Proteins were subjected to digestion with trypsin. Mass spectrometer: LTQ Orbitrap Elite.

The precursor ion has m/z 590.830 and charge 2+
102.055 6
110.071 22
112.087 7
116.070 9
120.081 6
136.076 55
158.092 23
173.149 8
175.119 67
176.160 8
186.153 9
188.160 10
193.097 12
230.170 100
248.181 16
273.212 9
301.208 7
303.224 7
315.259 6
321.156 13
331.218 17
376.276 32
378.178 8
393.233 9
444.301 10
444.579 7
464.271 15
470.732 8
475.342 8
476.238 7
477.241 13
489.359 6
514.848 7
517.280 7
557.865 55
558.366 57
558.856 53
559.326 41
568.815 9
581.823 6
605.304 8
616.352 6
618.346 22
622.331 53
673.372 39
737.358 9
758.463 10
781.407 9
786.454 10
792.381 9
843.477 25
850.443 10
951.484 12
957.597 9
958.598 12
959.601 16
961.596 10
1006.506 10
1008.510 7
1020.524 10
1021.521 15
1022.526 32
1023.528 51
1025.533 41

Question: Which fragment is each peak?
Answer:
y1 +R 175.119
y5 622.331
y6 +D 737.358
y7 +L 850.443
b1 +[+229.1629]-T 331.218
b2 +L 444.301
b3 +D 559.326
b4 +N 673.372
b5 +L 786.454
b6 +G 843.477
y1-NH3 158.092
y2-NH3 321.156
y3-NH3 378.178
y5-NH3 605.304
a1 303.224
a5 758.463
parent-H2O++ 581.823
Imm-R-NH3 112.087
Imm-Y 136.076
tag ion 230.170

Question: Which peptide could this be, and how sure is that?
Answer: [+229.1629]-TLDNLGYR - confident, 99%

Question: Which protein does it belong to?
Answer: Gamma-adducin (Add3, Q62847), residues 377 to 384.

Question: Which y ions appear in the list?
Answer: y1, y5, y6 and y7.